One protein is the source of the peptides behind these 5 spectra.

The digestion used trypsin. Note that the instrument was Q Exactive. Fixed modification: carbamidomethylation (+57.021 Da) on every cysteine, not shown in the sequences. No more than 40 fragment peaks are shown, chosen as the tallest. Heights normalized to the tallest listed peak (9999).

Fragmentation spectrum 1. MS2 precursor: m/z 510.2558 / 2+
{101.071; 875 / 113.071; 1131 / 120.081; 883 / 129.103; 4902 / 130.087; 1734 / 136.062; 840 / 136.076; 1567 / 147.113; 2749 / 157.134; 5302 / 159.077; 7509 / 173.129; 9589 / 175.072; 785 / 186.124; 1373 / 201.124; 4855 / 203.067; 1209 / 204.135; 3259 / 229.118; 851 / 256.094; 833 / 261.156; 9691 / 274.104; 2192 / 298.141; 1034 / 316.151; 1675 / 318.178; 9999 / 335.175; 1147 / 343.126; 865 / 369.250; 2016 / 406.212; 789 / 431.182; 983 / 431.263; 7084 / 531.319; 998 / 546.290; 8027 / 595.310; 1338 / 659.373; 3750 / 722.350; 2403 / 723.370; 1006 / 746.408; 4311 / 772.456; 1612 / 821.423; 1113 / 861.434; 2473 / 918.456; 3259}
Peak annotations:
- y4, 318.178
- y3, 261.156
- SL-CO internal, 173.129
- y6, 546.290
- b2, 159.077
- y5, 431.263
- y1-H2O, 129.103
- SL internal, 201.124
- y8, 746.408
- y7, 659.373
- y2, 204.135
- y10, 918.456
- y1, 147.113
- y9, 861.434
- b3, 274.104
- y1-NH3, 130.087
- DSL internal, 316.151
- y2-H2O, 186.124
- DS internal, 203.067
- DSL-H2O internal, 298.141
- DSLD internal, 431.182
- b4-H2O, 343.126
- LD internal, 229.118
- b3-H2O, 256.094
- DS-CO internal, 175.072
Possible peptides: {"TGDSLDLGGGK": 0.99}

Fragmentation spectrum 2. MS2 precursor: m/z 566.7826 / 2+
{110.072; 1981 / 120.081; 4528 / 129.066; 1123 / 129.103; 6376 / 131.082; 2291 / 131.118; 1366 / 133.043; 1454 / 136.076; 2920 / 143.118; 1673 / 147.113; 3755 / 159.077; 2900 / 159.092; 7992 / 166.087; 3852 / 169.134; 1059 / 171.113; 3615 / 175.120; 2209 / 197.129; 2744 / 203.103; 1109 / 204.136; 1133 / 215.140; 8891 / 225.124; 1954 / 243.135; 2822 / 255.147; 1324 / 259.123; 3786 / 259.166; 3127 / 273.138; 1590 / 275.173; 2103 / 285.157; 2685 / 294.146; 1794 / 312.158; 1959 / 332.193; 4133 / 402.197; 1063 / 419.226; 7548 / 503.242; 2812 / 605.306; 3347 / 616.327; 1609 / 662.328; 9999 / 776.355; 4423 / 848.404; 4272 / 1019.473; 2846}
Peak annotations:
- y7, 662.328
- imm W, 159.092
- y5, 419.226
- y1-H2O, 129.103
- y8, 848.404
- y4, 332.193
- y1, 147.113
- b2, 171.113
- y6, 605.306
- y10, 1019.473
- b3, 285.157
- y3, 275.173
- a2, 143.118
- GA internal, 129.066
- y5-NH3, 402.197
Possible peptides: {"IGNWGWSGGAK": 0.99}

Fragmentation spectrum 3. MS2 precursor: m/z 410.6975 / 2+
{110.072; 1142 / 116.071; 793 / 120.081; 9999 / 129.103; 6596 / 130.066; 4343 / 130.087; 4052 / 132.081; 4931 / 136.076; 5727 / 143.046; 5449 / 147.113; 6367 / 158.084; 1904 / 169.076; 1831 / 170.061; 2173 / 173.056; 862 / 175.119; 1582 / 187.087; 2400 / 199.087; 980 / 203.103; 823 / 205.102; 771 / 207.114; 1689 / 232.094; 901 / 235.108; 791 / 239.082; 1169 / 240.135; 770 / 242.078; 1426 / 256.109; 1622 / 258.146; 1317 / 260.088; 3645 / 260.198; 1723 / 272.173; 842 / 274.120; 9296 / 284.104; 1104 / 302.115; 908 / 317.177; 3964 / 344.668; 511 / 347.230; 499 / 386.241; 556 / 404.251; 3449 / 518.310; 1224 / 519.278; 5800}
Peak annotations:
- a2, 274.120
- y1-H2O, 129.103
- y1, 147.113
- y5, 519.278
- y1-NH3, 130.087
- DGS internal, 260.088
- y4, 404.251
- y2, 260.198
- DGS-H2O internal, 242.078
- GSL internal, 258.146
- b2-H2O, 284.104
- b2, 302.115
- GSL-H2O internal, 240.135
- y4-H2O, 386.241
- y6-NH3²⁺, 344.668
- y3, 347.230
Possible peptides: {"DWDGSLK": 0.99}

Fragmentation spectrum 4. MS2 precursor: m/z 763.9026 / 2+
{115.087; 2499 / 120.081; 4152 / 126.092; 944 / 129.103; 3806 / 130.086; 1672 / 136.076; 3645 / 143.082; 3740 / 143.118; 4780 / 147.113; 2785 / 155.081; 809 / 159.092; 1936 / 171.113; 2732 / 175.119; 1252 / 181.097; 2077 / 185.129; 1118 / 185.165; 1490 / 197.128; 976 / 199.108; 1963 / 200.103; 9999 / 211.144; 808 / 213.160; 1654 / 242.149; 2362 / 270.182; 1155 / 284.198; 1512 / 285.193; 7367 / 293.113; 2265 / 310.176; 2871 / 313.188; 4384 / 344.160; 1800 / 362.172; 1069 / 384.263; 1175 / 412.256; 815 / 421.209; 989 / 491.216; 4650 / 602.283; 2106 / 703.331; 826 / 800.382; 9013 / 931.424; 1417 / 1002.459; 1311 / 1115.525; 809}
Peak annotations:
- b3, 200.103
- y6, 800.382
- a4, 285.193
- GL-CO internal, 143.118
- PTYE internal, 491.216
- b4, 313.188
- y1-H2O, 129.103
- b2, 143.082
- imm Y, 136.076
- y2, 310.176
- y1, 147.113
- GL internal, 171.113
- a2, 115.087
- AGL internal, 242.149
- YE internal, 293.113
- y4, 602.283
- PT-H2O internal, 181.097
- PT internal, 199.108
- PTY-H2O internal, 344.160
- y1-NH3, 130.086
- LV internal, 213.160
- VLA internal, 284.198
- LV-CO internal, 185.165
- y7, 931.424
- y8, 1002.459
- a5, 384.263
- GLV internal, 270.182
- LA internal, 185.129
- PTY internal, 362.172
- y3-H2O, 421.209
- y5, 703.331
- b5, 412.256
Possible peptides: {"AAGLVLAMPTYEYK": 0.99}

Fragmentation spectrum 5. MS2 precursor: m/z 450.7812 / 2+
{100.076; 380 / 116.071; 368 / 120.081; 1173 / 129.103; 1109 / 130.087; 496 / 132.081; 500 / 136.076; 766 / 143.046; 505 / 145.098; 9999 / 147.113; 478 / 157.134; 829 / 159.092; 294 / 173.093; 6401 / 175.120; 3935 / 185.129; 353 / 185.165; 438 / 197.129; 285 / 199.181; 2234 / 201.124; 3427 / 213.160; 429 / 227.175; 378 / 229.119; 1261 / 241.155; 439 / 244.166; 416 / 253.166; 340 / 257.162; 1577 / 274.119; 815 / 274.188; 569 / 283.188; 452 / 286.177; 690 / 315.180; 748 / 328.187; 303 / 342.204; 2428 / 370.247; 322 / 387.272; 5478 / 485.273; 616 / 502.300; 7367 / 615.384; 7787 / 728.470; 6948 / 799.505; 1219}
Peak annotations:
- a2, 145.098
- y5, 615.384
- y4, 502.300
- y6, 728.470
- b2, 173.093
- y3, 387.272
- y1, 175.120
- ID-CO internal, 201.124
- LID internal, 342.204
- LI-CO internal, 199.181
- y2-NH3, 257.162
- ID internal, 229.119
- y7, 799.505
- AL-CO internal, 157.134
- b3, 286.177
- y4-NH3, 485.273
- y2, 274.188
- IV-CO internal, 185.165
- IV internal, 213.160
- LI internal, 227.175
- AL internal, 185.129
- y3-NH3, 370.247
- DIV internal, 328.187
Possible peptides: {"TALIDIVR": 0.99}

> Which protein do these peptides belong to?
Flavodoxin-like domain-containing protein (HMPREF9195_01454, A0AA87NLP7, Treponema medium).

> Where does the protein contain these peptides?
TALIDIVR (46-53), DWDGSLK (54-60), TGDSLDLGGGK (129-139), AAGLVLAMPTYEYK (312-325), IGNWGWSGGAK (350-360).

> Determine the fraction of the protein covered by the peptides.
12% of the sequence (51 out of 409 residues).